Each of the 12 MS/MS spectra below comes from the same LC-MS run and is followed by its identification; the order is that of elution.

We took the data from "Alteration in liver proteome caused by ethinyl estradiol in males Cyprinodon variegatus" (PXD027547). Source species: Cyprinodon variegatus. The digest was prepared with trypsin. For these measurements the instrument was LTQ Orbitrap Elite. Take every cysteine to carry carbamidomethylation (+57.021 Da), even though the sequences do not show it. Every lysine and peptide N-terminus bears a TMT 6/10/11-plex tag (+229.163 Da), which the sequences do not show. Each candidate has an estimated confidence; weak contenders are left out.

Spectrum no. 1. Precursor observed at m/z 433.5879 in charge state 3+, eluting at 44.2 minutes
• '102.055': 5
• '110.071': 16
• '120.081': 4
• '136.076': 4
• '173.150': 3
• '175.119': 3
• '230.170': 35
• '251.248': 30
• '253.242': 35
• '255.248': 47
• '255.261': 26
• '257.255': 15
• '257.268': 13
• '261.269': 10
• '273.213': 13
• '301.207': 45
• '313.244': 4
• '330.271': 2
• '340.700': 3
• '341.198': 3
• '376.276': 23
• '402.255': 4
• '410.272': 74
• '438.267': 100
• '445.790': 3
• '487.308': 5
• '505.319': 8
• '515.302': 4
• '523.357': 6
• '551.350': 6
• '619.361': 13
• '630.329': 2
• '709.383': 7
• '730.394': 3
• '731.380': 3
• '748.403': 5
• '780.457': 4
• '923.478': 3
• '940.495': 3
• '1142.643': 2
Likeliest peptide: AHLENEK [0.99]
PTMs: only the fixed ones
Intensity explained: 62%
Bonds covered: 6 of 6
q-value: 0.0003
Species: Cyprinodon variegatus
Marked peaks:
438.27	b2
410.27	a2
301.21	b1
230.17	whole tag
376.28	y1
110.07	Imm-H
273.21	a1
619.36	y3
505.32	y2
551.35	b3
523.36	a3
748.40	y4
102.06	Imm-E
487.31	y2-H2O
731.38	y4-NH3
923.48	b6
730.39	y4-H2O
340.70	b4++

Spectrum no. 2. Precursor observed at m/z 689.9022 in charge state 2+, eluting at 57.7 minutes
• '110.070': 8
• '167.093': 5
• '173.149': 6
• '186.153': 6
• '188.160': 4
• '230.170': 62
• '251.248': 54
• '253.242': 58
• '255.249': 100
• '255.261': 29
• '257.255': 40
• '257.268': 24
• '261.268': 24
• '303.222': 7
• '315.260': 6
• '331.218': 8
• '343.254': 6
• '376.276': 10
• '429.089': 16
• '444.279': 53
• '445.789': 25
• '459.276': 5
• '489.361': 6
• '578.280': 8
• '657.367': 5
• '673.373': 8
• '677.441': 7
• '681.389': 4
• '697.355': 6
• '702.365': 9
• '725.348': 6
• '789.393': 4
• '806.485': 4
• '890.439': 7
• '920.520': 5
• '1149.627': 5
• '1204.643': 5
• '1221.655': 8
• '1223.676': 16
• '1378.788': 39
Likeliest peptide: TQNESTLK [0.90]
PTMs: only the fixed ones
Intensity explained: 25%
Bonds covered: 7 of 7
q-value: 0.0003
Species: Cyprinodon variegatus
Marked peaks:
230.17	whole tag
1378.79	parent
376.28	y1
702.37	b4
331.22	b1
303.22	a1
677.44	y4
890.44	b6
489.36	y2
459.28	b2
920.52	y6
789.39	b5
681.39	parent-NH3++
806.49	y5

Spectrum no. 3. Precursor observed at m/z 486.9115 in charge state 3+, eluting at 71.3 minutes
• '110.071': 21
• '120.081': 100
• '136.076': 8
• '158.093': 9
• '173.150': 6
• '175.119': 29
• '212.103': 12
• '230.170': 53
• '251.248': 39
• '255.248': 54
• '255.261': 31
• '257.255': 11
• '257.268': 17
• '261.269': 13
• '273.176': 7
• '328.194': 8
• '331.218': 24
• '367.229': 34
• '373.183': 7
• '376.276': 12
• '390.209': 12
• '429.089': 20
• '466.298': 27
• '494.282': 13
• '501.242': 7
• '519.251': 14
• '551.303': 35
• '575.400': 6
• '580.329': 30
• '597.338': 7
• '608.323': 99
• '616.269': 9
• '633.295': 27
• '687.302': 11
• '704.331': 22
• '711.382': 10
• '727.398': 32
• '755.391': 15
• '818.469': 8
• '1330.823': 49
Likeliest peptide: TYGGFANENTR [0.99]
PTMs: only the fixed ones
Intensity explained: 59%
Bonds covered: 9 of 10
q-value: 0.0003
Species: Cyprinodon variegatus
Marked peaks:
120.08	Imm-F
608.32	b4
230.17	whole tag
551.30	b3
727.40	a5
580.33	a4
175.12	y1
633.30	y5
331.22	b1
704.33	y6
755.39	b5
519.25	y4
494.28	b2
390.21	y3
687.30	y6-NH3
616.27	y5-NH3
158.09	y1-NH3
136.08	Imm-Y
501.24	y4-H2O
373.18	y3-NH3

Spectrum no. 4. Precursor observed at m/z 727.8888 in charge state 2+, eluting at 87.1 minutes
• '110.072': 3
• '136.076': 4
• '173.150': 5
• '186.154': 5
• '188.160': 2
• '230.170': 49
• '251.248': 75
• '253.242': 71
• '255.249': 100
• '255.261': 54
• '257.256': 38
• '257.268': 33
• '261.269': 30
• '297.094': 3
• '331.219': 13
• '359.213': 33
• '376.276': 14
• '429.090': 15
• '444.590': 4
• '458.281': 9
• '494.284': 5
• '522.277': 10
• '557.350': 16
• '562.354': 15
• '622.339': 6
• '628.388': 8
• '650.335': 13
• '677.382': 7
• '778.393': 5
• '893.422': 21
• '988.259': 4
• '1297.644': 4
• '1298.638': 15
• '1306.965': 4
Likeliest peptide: EYQQDWK [0.99]
PTMs: only the fixed ones
Intensity explained: 28%
Bonds covered: 6 of 6
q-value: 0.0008
Species: Cyprinodon variegatus
Marked peaks:
230.17	whole tag
359.21	b1
893.42	b5
562.35	y2
376.28	y1
650.34	b3
331.22	a1
522.28	b2
677.38	y3
622.34	a3
778.39	b4
494.28	a2
136.08	Imm-Y

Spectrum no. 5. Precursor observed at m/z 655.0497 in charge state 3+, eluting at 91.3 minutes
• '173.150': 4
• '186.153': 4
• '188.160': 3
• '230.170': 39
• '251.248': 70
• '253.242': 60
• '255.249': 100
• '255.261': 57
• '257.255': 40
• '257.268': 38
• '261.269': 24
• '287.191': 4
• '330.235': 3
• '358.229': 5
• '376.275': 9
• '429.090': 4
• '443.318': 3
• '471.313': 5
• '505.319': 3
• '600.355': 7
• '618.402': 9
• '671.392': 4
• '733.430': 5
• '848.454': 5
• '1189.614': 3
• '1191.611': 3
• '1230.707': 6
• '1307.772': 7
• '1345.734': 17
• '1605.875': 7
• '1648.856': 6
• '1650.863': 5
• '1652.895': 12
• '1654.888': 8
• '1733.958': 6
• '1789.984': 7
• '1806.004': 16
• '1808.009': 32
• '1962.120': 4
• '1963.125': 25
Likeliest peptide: GALEASKDDLEK [0.90]
PTMs: only the fixed ones
Intensity explained: 22%
Bonds covered: 10 of 11
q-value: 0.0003
Species: Cyprinodon variegatus
Marked peaks:
230.17	whole tag
1963.13	parent
1345.73	b9
376.28	y1
618.40	y3
600.36	b4
1230.71	b8
358.23	b2
848.45	y5
733.43	y4
471.31	b3
287.19	b1
671.39	b5
330.24	a2
505.32	y2
443.32	a3

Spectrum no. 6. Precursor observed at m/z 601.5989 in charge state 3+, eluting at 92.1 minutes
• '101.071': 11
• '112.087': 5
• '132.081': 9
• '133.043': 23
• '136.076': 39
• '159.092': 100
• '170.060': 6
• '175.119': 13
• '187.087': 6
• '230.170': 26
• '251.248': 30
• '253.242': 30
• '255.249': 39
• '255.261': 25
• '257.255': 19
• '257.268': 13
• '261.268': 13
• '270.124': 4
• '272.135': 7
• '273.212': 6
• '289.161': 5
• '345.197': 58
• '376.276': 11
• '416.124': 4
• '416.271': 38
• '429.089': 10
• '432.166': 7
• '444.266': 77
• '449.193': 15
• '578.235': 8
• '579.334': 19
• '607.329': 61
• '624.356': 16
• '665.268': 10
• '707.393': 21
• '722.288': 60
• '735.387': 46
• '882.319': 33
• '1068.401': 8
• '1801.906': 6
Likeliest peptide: DVYQWCGSECNR [0.99]
PTMs: only the fixed ones
Intensity explained: 74%
Bonds covered: 11 of 11
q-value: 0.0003
Species: Cyprinodon variegatus
Marked peaks:
159.09	Imm-W
444.27	b2
607.33	b3
722.29	y6
345.20	b1
735.39	b4
136.08	Imm-Y
416.27	a2
882.32	y7
230.17	whole tag
133.04	Imm-C(cam)
707.39	a4
579.33	a3
449.19	y3
175.12	y1
101.07	Imm-Q
665.27	y5
578.24	y4
1068.40	y8
272.14	y2-NH3
432.17	y3-NH3
112.09	Imm-R-NH3
289.16	y2

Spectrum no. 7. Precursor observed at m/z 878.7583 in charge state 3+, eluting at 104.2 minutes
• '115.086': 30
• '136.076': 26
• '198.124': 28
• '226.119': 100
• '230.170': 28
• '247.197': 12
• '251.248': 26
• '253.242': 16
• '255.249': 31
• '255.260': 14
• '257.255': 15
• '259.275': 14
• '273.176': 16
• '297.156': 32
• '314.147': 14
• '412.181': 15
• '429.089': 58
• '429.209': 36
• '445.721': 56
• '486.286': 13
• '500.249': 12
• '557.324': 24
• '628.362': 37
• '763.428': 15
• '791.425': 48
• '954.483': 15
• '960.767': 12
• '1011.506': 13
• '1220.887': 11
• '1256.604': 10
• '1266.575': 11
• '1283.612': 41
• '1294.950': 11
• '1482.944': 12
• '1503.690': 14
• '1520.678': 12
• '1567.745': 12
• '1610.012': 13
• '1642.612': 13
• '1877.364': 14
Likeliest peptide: QQAAYYGTGNPQAMGAAPQAPQGQ [0.90]
PTMs: only the fixed ones
Intensity explained: 40%
Bonds covered: 9 of 23
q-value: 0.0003
Marked peaks:
791.43	b5
1283.61	b10
628.36	b4
429.21	y4
297.16	internal PQA
230.17	whole tag
136.08	Imm-Y
557.32	b3
763.43	a5
954.48	b6
412.18	y4-NH3
314.15	y3-H2O
486.29	b2
1011.51	b7
500.25	y5

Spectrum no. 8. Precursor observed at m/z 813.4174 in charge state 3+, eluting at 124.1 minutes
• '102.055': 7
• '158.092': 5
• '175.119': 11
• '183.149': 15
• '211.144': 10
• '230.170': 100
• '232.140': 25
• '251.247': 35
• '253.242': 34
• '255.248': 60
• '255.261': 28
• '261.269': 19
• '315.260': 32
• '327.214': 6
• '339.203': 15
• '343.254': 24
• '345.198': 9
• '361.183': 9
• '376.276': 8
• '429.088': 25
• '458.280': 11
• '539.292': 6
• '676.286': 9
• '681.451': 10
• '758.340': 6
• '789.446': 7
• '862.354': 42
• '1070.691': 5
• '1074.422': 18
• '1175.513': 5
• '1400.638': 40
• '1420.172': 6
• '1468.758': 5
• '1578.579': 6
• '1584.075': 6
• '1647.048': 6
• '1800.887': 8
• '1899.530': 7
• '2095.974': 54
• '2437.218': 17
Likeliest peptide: LPLQLEDAVRPDGEGEEEGR [0.99]
PTMs: only the fixed ones
Intensity explained: 52%
Bonds covered: 9 of 19
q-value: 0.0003
Species: Cyprinodon variegatus
Marked peaks:
230.17	whole tag
2095.97	y19
862.35	y8
1400.64	y13
315.26	a1
232.14	y2
343.25	b1
339.20	internal PLQ
175.12	y1
681.45	b4
676.29	y6
361.18	y3
102.06	Imm-E
327.21	internal AVR
758.34	y14++
158.09	y1-NH3

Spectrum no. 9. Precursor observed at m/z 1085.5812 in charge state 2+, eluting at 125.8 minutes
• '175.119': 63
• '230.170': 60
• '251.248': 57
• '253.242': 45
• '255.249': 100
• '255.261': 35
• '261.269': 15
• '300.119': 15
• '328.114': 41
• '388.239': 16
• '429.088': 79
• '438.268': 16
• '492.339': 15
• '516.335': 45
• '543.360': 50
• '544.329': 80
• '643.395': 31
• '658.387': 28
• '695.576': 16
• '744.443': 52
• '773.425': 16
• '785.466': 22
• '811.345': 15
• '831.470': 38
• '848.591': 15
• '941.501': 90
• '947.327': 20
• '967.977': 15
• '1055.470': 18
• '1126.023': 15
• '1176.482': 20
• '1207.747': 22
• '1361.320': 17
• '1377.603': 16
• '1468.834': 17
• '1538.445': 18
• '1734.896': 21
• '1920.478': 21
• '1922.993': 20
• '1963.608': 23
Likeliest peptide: GTGVVTSVPSDAPDDIAALR [0.98]
PTMs: only the fixed ones
Intensity explained: 46%
Bonds covered: 9 of 19
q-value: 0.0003
Species: Cyprinodon variegatus
Marked peaks:
941.50	y9
544.33	b4
175.12	y1
230.17	whole tag
744.44	b6
543.36	y5
516.34	a4
328.11	internal PDD
831.47	b7
643.40	b5
658.39	y6
388.24	b2
300.12	internal PSD

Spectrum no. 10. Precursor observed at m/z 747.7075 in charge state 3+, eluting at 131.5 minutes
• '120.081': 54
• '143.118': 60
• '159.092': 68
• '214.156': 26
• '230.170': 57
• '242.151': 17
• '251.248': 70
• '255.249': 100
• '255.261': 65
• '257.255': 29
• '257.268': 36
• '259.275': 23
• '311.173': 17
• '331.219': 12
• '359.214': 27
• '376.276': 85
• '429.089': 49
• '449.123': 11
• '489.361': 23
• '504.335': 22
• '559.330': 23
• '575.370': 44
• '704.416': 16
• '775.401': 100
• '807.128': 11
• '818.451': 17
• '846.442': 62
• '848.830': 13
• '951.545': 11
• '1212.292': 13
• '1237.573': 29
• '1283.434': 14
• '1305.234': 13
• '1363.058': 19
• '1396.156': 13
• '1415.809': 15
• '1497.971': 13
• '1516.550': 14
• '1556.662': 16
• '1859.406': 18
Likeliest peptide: EVTTDAFEDWNEAQK [0.99]
PTMs: only the fixed ones
Intensity explained: 46%
Bonds covered: 10 of 14
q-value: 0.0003
Species: Cyprinodon variegatus
Marked peaks:
775.40	b5
376.28	y1
159.09	Imm-W
846.44	b6
230.17	whole tag
120.08	Imm-F
575.37	y3
1237.57	b9
359.21	b1
559.33	b3
504.34	y2
818.45	y5
704.42	y4
331.22	a1

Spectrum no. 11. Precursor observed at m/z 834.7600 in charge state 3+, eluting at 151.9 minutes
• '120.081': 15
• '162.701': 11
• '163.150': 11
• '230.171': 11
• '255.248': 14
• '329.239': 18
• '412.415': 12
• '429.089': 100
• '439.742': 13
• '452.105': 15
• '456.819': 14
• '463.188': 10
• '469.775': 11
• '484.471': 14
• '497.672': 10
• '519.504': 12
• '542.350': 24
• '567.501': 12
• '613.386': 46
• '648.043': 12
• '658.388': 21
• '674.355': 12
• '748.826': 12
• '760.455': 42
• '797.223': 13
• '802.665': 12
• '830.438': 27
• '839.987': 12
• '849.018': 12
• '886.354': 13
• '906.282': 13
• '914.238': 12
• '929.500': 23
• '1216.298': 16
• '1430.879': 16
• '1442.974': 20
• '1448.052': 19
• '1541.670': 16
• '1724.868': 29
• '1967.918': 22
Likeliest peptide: VGVGAFPTEQDNEVGDLLQER [0.90]
PTMs: only the fixed ones
Intensity explained: 30%
Bonds covered: 7 of 20
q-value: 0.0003
Species: Cyprinodon variegatus
Marked peaks:
613.39	b5
760.46	b6
830.44	y7
542.35	b4
929.50	y8
658.39	y5
329.24	b1
120.08	Imm-F
230.17	whole tag

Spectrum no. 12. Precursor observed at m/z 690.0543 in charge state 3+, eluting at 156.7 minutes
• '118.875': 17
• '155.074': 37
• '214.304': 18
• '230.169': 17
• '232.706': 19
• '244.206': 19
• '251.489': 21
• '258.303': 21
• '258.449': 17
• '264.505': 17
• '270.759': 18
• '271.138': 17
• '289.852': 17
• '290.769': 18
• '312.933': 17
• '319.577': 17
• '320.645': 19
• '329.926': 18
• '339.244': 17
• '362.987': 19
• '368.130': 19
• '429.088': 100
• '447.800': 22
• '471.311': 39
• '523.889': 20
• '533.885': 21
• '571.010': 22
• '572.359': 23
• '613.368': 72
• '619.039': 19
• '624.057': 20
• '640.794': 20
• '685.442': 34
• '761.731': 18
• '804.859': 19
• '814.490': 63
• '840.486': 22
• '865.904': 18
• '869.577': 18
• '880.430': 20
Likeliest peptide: LQTLELGEDGGIPLEVR [0.90]
PTMs: only the fixed ones
Intensity explained: 27%
Bonds covered: 6 of 16
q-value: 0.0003
Species: Cyprinodon variegatus
Marked peaks:
613.37	y5
814.49	b5
471.31	b2
685.44	b4
572.36	b3
840.49	y8
230.17	whole tag